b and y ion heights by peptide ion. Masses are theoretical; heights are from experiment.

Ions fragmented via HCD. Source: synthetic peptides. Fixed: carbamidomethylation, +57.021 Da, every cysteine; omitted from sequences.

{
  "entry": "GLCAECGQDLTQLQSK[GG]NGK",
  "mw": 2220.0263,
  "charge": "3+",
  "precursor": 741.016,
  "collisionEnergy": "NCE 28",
  "productMz": [147.113,171.113,204.134,318.177,331.143,402.181,531.223,560.315,647.347,765.897,775.406,845.912,888.490,910.434,945.952,1016.548,1025.968,1117.596,1230.680,1345.707],
  "intensity": [27,26,18,30,62,15,24,15,100,28,88,42,73,43,47,60,27,66,18,21],
  "annotation": ["y1+","b2+","y2+","y3+","b3+","b4+","b5+","y4+","y5+","y13++","y6+","y14++","y7+","y15++","y16++","y8+","y17++","y9+","y10+","y11+"]
}

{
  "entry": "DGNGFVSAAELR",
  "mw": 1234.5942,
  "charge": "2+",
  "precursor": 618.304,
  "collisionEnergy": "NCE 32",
  "productMz": [173.056,175.119,287.099,288.203,344.120,417.246,488.283,491.188,559.320,590.257,646.352,745.420,892.489,949.510,1063.553,1120.575],
  "intensity": [5,8,8,17,9,5,12,4,18,2,100,87,22,23,2,2],
  "annotation": ["b2+","y1+","b3+","y2+","b4+","y3+","y4+","b5+","y5+","b6+","y6+","y7+","y8+","y9+","y10+","y11+"]
}

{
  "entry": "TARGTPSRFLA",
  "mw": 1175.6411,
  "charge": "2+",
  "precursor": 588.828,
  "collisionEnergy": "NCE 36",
  "productMz": [173.092,203.139,329.193,414.228,487.262,487.762,502.785,538.304,544.304,671.347,690.393,791.441,848.462],
  "intensity": [30,17,27,78,42,22,13,11,25,12,80,15,100],
  "annotation": ["b2+","y2+","b3+","b8++","b5+","b9++","y9++","y10++","b10++","b7+","y6+","y7+","y8+"]
}